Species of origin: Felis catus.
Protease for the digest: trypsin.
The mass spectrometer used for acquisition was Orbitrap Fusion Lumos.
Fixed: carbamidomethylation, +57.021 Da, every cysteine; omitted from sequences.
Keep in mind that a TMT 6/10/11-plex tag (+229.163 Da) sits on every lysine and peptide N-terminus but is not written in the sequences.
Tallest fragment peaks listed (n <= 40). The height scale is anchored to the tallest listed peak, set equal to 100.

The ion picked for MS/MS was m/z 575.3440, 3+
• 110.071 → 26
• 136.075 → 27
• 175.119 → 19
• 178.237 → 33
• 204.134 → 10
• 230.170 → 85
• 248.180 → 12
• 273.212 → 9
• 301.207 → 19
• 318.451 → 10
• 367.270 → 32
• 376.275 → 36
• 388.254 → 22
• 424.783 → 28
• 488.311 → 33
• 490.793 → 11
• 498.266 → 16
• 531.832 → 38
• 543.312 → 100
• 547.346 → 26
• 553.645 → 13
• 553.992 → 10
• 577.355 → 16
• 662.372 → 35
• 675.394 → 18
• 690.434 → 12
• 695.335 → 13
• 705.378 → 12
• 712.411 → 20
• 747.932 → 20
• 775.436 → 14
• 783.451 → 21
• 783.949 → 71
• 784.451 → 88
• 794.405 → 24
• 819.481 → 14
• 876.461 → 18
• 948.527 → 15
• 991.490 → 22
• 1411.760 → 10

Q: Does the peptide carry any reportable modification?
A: Yes - deamidation on N7.

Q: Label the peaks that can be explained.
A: 230.170 [cleaved tag], 273.212 [a1], 301.207 [b1], 367.270 [y2^2+], 376.275 [y1], 424.783 [y3^2+], 531.832 [y5^2+], 547.346 [b3], 662.372 [b4], 712.411 [y8^2+], 876.461 [b6], 991.490 [b7]

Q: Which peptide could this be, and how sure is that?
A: AVFDVDN(+0.98)KK (prob. 0.99)

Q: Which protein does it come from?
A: Succinyl-CoA:3-ketoacid-coenzyme A transferase (OXCT1, A0ABI7Z1F6), residues 474 to 482.

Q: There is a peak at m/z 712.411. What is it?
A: The ion at m/z 712.411 is y8^2+, corresponding to the last 8 residues (VFDVDNKK), charge 2+.

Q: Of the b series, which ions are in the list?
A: b1, b3, b4, b6 and b7.